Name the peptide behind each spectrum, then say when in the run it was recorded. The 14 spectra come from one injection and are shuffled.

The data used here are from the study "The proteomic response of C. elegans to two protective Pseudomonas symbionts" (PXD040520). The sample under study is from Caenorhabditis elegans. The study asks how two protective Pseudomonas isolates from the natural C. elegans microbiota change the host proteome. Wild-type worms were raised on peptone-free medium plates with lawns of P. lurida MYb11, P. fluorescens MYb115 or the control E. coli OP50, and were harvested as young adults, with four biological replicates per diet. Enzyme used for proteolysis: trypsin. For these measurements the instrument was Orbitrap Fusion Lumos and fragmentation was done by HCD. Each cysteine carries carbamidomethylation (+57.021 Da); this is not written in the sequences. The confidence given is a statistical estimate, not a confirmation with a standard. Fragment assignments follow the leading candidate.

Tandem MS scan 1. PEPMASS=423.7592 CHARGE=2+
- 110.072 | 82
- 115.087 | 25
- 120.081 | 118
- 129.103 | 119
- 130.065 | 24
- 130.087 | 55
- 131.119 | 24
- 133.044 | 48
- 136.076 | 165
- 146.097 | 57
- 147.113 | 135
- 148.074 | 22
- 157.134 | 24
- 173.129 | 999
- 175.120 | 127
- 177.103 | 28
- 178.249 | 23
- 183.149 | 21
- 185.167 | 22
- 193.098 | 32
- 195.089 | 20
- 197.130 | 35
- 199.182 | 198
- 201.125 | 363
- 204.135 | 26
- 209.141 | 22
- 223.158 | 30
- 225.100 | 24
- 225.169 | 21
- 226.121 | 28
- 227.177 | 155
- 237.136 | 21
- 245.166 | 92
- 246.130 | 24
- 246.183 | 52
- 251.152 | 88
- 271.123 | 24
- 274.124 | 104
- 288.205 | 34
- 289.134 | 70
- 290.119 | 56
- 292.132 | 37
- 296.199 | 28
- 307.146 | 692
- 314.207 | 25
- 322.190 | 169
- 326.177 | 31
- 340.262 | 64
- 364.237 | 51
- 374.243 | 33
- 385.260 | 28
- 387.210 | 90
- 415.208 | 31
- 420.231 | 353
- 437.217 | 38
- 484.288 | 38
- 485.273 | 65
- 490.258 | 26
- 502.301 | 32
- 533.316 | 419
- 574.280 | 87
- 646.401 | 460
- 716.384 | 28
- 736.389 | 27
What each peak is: 129.103 -> y(1)-H2O, 130.087 -> y(1)-NH3, 133.044 -> C(cam) immonium, 147.113 -> y(1), 173.129 -> a(2), 199.182 -> internal-LI-CO, 201.125 -> b(2), 227.177 -> internal-LI, 246.130 -> internal-LC-CO, 274.124 -> internal-LC, 289.134 -> y(2)-H2O, 290.119 -> y(2)-NH3, 296.199 -> b(3)-H2O, 307.146 -> y(2), 314.207 -> b(3), 340.262 -> internal-LIL, 387.210 -> internal-LLC, 420.231 -> y(3), 533.316 -> y(4), 646.401 -> y(5)
Match: SLILLCK [98%]
RT: 100.3 min

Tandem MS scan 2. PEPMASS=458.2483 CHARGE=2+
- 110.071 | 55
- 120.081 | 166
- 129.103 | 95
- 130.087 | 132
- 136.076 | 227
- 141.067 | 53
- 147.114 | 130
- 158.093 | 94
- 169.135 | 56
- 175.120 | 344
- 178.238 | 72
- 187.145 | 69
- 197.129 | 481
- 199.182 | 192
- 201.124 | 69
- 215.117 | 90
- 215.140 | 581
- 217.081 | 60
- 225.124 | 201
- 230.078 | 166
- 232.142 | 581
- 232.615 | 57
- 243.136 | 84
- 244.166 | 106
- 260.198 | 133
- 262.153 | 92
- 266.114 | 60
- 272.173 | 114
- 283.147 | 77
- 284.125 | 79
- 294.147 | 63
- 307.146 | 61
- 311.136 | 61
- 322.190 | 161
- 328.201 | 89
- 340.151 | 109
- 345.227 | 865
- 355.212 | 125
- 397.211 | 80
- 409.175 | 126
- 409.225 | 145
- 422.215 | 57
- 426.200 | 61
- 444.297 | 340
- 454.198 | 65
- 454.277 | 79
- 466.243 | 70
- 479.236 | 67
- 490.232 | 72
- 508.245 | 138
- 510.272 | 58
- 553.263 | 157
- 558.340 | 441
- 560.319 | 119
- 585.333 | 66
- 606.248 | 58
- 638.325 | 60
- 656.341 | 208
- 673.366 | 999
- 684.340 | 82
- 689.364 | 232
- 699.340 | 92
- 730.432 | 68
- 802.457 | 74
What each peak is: 158.093 -> y(1)-NH3, 175.120 -> y(1), 215.117 -> y(2)-NH3, 215.140 -> a(2), 225.124 -> b(2)-H2O, 230.078 -> internal-DN, 232.142 -> y(2), 243.136 -> b(2), 328.201 -> y(3)-NH3, 340.151 -> b(3)-H2O, 345.227 -> y(3), 444.297 -> y(4), 454.198 -> b(4)-H2O, 553.263 -> b(5)-H2O, 558.340 -> y(5), 656.341 -> y(6)-NH3, 673.366 -> y(6)
Match: ELDNVLGR [99%]
RT: 78.7 min

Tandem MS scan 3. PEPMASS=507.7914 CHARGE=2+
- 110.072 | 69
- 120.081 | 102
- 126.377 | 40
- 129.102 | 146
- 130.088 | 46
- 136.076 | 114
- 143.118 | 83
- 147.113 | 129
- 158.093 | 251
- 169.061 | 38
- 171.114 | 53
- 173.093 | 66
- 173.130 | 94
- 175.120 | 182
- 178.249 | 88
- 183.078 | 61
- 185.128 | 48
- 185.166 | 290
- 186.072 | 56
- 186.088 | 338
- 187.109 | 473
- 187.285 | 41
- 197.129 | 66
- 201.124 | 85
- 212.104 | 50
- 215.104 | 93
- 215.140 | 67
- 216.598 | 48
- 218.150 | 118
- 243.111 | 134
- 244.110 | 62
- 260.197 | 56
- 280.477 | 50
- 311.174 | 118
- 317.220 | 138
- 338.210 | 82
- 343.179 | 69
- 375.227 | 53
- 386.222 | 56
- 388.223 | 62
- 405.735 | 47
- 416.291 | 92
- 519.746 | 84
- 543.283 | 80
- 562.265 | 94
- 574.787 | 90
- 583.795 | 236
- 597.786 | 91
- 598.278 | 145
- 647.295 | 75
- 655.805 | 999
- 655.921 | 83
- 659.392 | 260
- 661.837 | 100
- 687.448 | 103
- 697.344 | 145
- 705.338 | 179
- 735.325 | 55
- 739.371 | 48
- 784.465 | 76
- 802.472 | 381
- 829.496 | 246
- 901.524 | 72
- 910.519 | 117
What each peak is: 129.102 -> y(1)-H2O, 130.088 -> y(1)-NH3, 147.113 -> y(1), 158.093 -> a(2), 169.061 -> b(2)-NH3, 186.088 -> b(2), 201.124 -> y(2)-NH3, 218.150 -> y(2), 243.111 -> b(3), 317.220 -> y(3), 343.179 -> internal-GWV, 416.291 -> y(4), 659.392 -> y(6), 829.496 -> y(8)
Match: NAGIGWVVAK [99%]
RT: 98.5 min

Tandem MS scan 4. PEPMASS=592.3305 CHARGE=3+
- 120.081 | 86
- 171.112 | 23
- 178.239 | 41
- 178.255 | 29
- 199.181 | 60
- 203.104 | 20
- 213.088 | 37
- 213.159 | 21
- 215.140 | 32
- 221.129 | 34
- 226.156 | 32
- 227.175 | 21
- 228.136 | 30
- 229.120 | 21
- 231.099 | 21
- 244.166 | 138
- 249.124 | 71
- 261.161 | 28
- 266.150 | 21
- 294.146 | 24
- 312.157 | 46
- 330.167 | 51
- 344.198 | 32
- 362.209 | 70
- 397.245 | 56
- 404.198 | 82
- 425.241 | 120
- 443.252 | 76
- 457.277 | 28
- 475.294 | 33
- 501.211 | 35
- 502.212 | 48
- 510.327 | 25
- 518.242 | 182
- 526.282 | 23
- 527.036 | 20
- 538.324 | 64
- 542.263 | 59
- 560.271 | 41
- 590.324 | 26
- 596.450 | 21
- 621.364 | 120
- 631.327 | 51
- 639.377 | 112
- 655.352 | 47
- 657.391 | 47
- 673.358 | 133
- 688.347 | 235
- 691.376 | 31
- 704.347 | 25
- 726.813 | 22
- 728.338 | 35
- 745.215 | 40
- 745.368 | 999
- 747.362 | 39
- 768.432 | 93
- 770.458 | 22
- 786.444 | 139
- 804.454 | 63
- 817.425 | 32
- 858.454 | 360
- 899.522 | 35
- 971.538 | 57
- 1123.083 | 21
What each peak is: 120.081 -> F immonium, 171.112 -> internal-LG, 199.181 -> internal-LI-CO, 203.104 -> a(2), 213.088 -> b(2)-H2O, 213.159 -> internal-VL, 215.140 -> internal-IT, 221.129 -> internal-TF-CO, 226.156 -> y(2)-H2O, 227.175 -> internal-LI, 228.136 -> internal-IN, 231.099 -> b(2), 244.166 -> y(2), 249.124 -> internal-TF, 261.161 -> internal-FL, 312.157 -> b(3)-H2O, 330.167 -> b(3), 344.198 -> internal-ITF-H2O, 362.209 -> internal-ITF, 404.198 -> y(3), 425.241 -> b(4)-H2O, 443.252 -> b(4), 475.294 -> internal-LITF, 501.211 -> y(4)-NH3, 518.242 -> y(4), 538.324 -> b(5)-H2O, 631.327 -> y(5), 639.377 -> b(6)-H2O, 657.391 -> b(6), 688.347 -> y(6), 728.338 -> y(7)-NH3, 745.368 -> y(7), 786.444 -> b(7)-H2O, 804.454 -> b(7), 858.454 -> y(8), 899.522 -> b(8)-H2O, 971.538 -> y(9)
Match: ETVLITFLLGGINCPK [99%]
RT: 165.0 min

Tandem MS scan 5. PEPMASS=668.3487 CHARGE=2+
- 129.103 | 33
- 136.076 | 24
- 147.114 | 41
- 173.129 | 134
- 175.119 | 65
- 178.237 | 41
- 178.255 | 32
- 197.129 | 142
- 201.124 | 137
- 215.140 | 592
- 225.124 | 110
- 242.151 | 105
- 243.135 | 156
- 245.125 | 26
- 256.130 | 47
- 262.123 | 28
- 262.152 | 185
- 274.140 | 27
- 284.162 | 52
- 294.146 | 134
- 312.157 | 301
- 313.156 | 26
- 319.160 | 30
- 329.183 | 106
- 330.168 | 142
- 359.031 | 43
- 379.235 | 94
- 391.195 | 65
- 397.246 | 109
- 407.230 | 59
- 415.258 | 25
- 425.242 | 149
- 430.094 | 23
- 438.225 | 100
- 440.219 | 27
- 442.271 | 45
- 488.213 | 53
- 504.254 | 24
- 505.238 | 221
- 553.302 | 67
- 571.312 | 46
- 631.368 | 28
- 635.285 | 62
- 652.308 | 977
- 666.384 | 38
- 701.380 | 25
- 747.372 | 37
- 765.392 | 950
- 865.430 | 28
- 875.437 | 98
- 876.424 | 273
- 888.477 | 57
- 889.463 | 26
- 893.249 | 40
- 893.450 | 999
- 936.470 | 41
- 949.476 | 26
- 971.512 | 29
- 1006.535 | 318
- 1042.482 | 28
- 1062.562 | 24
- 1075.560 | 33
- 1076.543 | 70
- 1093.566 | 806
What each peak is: 173.129 -> internal-LS-CO, 175.119 -> y(1), 201.124 -> internal-LS, 215.140 -> a(2), 225.124 -> b(2)-H2O, 242.151 -> internal-LQ, 243.135 -> b(2), 245.125 -> y(2)-NH3, 262.152 -> y(2), 312.157 -> b(3)-H2O, 329.183 -> internal-SLQ, 330.168 -> b(3), 391.195 -> y(3), 425.242 -> b(4)-H2O, 438.225 -> y(7)-H2O++, 442.271 -> internal-LSLQ, 488.213 -> y(4)-NH3, 505.238 -> y(4), 553.302 -> b(5)-H2O, 571.312 -> b(5), 635.285 -> y(5)-NH3, 652.308 -> y(5), 666.384 -> b(6)-H2O, 765.392 -> y(6), 875.437 -> y(7)-H2O, 876.424 -> y(7)-NH3, 893.450 -> y(7), 1006.535 -> y(8), 1075.560 -> y(9)-H2O, 1076.543 -> y(9)-NH3, 1093.566 -> y(9)
Match: ELSLQIFNESR [99%]
RT: 124.5 min

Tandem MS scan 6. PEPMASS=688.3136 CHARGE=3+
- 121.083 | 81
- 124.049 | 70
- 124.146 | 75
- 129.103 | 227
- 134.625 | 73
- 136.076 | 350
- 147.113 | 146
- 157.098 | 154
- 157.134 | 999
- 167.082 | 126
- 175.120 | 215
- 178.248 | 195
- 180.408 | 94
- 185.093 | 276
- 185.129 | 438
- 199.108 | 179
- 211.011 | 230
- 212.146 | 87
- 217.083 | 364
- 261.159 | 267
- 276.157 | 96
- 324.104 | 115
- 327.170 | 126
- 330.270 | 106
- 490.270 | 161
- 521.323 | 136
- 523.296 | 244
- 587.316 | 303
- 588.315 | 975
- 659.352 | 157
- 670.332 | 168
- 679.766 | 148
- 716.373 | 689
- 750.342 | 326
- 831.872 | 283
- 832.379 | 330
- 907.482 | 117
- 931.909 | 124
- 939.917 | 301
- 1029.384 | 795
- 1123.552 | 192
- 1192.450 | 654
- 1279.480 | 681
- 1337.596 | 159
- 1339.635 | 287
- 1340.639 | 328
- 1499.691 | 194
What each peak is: 129.103 -> y(1)-H2O, 136.076 -> Y immonium, 147.113 -> y(1), 157.134 -> a(2), 185.129 -> b(2), 261.159 -> y(2), 670.332 -> y(11)++, 750.342 -> y(12)++, 831.872 -> y(13)++, 832.379 -> y(13)++ M+1, 907.482 -> y(7), 939.917 -> y(15)++, 1123.552 -> y(9), 1339.635 -> y(11), 1340.639 -> y(11) M+1, 1499.691 -> y(12)
Match: AISEYCTDDTEKEFLNK [99%]
RT: 93.1 min

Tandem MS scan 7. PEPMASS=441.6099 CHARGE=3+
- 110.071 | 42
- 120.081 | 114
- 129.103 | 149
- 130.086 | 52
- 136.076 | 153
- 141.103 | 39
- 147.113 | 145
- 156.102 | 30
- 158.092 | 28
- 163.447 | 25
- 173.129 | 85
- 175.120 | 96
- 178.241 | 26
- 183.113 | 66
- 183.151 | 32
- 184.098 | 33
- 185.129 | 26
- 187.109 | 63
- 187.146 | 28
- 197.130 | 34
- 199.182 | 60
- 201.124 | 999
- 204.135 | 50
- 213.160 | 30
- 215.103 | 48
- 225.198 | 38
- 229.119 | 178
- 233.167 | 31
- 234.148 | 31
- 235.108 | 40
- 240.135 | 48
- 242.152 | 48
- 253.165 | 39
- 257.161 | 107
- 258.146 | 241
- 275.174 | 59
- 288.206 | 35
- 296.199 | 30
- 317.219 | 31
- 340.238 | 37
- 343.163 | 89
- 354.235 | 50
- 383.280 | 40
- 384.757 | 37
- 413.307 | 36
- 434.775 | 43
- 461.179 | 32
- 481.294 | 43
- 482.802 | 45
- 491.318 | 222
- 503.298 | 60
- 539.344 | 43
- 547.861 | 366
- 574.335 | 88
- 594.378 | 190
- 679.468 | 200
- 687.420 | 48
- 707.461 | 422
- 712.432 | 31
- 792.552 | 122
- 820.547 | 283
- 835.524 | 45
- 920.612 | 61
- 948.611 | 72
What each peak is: 129.103 -> y(1)-H2O, 130.086 -> y(1)-NH3, 147.113 -> y(1), 201.124 -> a(2), 229.119 -> b(2), 257.161 -> y(2)-H2O, 258.146 -> y(2)-NH3, 275.174 -> y(2), 383.280 -> internal-LIR, 434.775 -> y(7)++, 481.294 -> internal-IRPN, 482.802 -> y(8)-NH3++, 491.318 -> y(8)++, 539.344 -> y(9)-NH3++, 547.861 -> y(9)++
Match: DLLIRPNIIQK [99%]
RT: 109.4 min

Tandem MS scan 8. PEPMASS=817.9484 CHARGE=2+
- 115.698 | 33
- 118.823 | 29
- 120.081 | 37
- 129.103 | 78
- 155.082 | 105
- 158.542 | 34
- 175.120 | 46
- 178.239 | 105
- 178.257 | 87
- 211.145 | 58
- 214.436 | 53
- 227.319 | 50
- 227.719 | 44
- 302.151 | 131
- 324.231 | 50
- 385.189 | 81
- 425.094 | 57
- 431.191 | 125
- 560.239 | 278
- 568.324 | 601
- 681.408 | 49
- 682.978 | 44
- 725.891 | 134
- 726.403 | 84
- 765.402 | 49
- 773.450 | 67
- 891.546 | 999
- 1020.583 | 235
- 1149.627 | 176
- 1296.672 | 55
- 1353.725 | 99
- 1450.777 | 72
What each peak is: 120.081 -> F immonium, 155.082 -> internal-PG, 175.120 -> y(1), 211.145 -> internal-PL, 302.151 -> internal-PGF, 324.231 -> internal-PLI, 431.191 -> internal-PGFE, 560.239 -> internal-PGFEE, 568.324 -> y(5), 681.408 -> y(6), 725.891 -> y(13)++, 891.546 -> y(8), 1020.583 -> y(9), 1149.627 -> y(10), 1353.725 -> y(12), 1450.777 -> y(13)
Match: IAPGFEEPLIPQAPR [99%]
RT: 121.8 min

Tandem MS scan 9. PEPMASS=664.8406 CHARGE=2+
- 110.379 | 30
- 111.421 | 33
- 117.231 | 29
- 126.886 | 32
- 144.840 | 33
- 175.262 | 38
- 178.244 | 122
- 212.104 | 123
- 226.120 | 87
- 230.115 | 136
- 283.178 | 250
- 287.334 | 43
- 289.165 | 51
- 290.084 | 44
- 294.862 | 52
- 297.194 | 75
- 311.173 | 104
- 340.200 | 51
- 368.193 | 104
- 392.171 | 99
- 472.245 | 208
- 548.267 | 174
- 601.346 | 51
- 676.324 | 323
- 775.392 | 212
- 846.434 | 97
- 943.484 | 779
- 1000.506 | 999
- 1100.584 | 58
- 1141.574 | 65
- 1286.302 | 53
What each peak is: 212.104 -> b(3)-H2O, 226.120 -> internal-GPA, 230.115 -> b(3), 311.173 -> b(4)-H2O, 368.193 -> b(5)-H2O, 392.171 -> y(3), 472.245 -> y(9)++, 548.267 -> y(5), 676.324 -> y(6), 775.392 -> y(7), 846.434 -> y(8), 943.484 -> y(9), 1000.506 -> y(10)
Match: AGTVGPAVQGVGCR [99%]
RT: 60.3 min

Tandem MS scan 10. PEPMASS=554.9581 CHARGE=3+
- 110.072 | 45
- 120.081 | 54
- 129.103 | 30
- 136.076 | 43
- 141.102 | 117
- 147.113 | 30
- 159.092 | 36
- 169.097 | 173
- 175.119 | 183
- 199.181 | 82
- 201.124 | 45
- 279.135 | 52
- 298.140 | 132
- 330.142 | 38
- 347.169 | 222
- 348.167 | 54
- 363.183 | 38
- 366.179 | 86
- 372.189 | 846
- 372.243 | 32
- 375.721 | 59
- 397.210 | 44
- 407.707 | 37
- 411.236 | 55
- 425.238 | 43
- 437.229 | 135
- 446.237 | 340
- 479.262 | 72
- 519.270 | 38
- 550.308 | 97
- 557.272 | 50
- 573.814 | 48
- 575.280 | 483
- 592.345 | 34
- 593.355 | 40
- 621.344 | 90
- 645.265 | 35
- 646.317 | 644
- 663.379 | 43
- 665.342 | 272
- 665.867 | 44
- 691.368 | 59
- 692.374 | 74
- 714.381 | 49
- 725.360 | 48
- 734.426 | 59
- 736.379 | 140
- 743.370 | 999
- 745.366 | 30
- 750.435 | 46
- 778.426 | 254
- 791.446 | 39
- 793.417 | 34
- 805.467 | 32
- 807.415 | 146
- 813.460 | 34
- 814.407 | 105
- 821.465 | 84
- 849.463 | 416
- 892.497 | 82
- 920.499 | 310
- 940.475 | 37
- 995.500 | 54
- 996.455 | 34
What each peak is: 110.072 -> H immonium, 141.102 -> internal-AP-CO, 159.092 -> W immonium, 169.097 -> internal-AP, 175.119 -> y(1), 279.135 -> y(5)-H2O++, 298.140 -> internal-PAE, 330.142 -> y(3)-NH3, 347.169 -> y(3), 363.183 -> y(7)-H2O++, 366.179 -> internal-HLD, 372.189 -> y(7)++, 397.210 -> internal-PAEV, 407.707 -> y(8)++, 425.238 -> b(7)++, 437.229 -> b(3), 446.237 -> y(4), 479.262 -> internal-LHLD, 575.280 -> y(5), 646.317 -> y(6), 665.342 -> b(5), 725.360 -> y(7)-H2O, 743.370 -> y(7), 750.435 -> a(6), 778.426 -> b(6), 814.407 -> y(8), 821.465 -> a(7), 849.463 -> b(7), 920.499 -> b(8)
Match: WLHLDIAAPAEVGDR [99%]
RT: 123.3 min

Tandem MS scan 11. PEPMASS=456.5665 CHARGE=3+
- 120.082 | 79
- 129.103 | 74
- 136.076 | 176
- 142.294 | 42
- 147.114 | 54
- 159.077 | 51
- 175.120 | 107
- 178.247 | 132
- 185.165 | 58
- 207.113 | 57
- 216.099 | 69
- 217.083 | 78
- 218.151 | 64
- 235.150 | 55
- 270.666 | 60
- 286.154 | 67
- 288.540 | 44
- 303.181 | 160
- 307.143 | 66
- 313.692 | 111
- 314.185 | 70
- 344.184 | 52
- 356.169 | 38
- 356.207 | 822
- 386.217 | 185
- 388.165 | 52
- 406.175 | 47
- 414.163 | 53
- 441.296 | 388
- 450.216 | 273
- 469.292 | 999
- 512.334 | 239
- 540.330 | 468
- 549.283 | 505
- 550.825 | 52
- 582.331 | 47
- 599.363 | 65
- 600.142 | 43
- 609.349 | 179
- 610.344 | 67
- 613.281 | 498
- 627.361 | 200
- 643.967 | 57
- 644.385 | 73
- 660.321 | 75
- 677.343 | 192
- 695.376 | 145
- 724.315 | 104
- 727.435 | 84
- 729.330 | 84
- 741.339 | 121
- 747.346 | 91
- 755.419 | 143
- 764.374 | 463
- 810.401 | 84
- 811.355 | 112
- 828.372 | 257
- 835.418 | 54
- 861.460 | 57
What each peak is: 136.076 -> Y immonium, 159.077 -> internal-AS, 175.120 -> y(1), 216.099 -> internal-SQ, 235.150 -> b(4)++, 270.666 -> b(5)++, 286.154 -> y(2)-NH3, 303.181 -> y(2), 307.143 -> y(4)++, 314.185 -> b(6)++, 356.207 -> b(3), 386.217 -> y(3)-CH4SO, 406.175 -> y(6)-NH3++, 441.296 -> a(4), 450.216 -> y(3), 469.292 -> b(4), 512.334 -> a(5), 540.330 -> b(5), 549.283 -> y(4)-CH4SO, 599.363 -> a(6), 609.349 -> b(6)-H2O, 613.281 -> y(4), 627.361 -> b(6), 677.343 -> y(5)-CH4SO, 724.315 -> y(5)-NH3, 741.339 -> y(5), 755.419 -> b(7), 764.374 -> y(6)-CH4SO, 811.355 -> y(6)-NH3, 828.372 -> y(6)
Match: RAQLASQYM(+15.99)QR [99%]
RT: 38.4 min

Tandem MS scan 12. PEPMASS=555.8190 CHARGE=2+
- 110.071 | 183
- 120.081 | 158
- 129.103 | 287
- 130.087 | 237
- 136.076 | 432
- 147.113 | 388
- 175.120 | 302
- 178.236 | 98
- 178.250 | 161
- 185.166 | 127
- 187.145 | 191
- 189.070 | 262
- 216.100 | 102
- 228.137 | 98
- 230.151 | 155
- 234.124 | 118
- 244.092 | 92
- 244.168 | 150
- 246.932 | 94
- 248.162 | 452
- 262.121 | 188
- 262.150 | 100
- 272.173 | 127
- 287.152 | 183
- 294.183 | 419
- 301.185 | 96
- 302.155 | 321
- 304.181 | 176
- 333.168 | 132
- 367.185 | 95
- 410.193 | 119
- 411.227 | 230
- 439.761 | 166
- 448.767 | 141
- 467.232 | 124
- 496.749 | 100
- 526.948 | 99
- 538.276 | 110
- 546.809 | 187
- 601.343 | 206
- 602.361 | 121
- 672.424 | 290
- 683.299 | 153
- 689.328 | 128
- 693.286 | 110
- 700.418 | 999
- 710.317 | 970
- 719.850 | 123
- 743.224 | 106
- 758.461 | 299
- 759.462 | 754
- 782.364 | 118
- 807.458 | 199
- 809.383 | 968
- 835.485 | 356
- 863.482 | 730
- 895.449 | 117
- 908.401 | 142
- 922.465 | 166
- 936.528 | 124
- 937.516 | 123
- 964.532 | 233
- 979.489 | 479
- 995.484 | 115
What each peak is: 120.081 -> F immonium, 129.103 -> y(1)-H2O, 130.087 -> y(1)-NH3, 136.076 -> Y immonium, 147.113 -> y(1), 230.151 -> y(2)-H2O, 248.162 -> y(2), 287.152 -> b(2)-NH3, 304.181 -> b(2), 411.227 -> y(3), 601.343 -> b(5), 672.424 -> a(6), 700.418 -> b(6), 807.458 -> y(7), 835.485 -> a(7), 863.482 -> b(7), 964.532 -> b(8)
Match: FRPSLVYTK [99%]
RT: 75.5 min

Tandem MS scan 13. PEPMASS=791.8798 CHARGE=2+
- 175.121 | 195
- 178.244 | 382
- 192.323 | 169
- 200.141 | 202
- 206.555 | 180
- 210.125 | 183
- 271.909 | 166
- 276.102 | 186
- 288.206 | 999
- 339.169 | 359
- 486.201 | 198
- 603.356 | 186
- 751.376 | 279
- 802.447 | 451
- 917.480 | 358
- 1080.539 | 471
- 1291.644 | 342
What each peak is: 175.121 -> y(1), 200.141 -> a(2), 210.125 -> b(2)-H2O, 276.102 -> internal-QM(+15.99), 288.206 -> y(2), 339.169 -> b(3)-NH3, 486.201 -> b(4)-NH3, 603.356 -> y(5), 802.447 -> y(7), 917.480 -> y(8), 1080.539 -> y(9), 1291.644 -> y(11)-CH4SO
Match: QVQM(+15.99)YDAQTVDLR [99%]
RT: 79.4 min

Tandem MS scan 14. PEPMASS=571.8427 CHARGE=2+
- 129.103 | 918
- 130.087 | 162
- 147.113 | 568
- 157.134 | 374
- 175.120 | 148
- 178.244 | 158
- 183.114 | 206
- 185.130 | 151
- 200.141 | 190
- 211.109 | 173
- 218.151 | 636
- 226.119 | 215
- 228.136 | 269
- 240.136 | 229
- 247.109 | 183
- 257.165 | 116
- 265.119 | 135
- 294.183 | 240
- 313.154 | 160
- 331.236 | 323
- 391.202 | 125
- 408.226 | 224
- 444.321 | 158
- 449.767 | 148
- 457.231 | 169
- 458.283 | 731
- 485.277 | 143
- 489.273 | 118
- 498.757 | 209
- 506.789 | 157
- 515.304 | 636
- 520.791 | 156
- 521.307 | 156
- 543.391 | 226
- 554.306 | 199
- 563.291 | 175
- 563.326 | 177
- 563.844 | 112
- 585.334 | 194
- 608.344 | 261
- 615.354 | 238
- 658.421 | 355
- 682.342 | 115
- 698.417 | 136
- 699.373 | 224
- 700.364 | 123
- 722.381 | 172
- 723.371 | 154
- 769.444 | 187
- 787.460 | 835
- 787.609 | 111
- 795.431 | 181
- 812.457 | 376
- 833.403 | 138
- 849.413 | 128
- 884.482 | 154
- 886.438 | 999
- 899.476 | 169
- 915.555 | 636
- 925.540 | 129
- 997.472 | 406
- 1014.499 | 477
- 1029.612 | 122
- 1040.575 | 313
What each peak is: 129.103 -> y(1)-H2O, 130.087 -> y(1)-NH3, 147.113 -> y(1), 157.134 -> internal-IA-CO, 185.130 -> internal-IA, 200.141 -> a(2), 211.109 -> b(2)-NH3, 218.151 -> y(2), 228.136 -> b(2), 331.236 -> y(3), 444.321 -> y(4), 449.767 -> y(8)-NH3++, 457.231 -> internal-EDVI, 458.283 -> y(8)++, 485.277 -> b(4), 506.789 -> y(9)-NH3++, 515.304 -> y(9)++, 543.391 -> y(5), 658.421 -> y(6), 682.342 -> b(6)-NH3, 699.373 -> b(6), 769.444 -> y(7)-H2O, 787.460 -> y(7), 795.431 -> b(7)-NH3, 812.457 -> b(7), 915.555 -> y(8), 925.540 -> b(8)
Match: LNKEDVIIAK [99%]
Probably co-isolated: KQYDSINFK, charge 2, m/z 571.80; its peaks: 294.183 -> y(2), 408.226 -> y(3), 608.344 -> y(5), 723.371 -> y(6), 849.413 -> b(7), 886.438 -> y(7), 1014.499 -> y(8)
RT: 58.6 min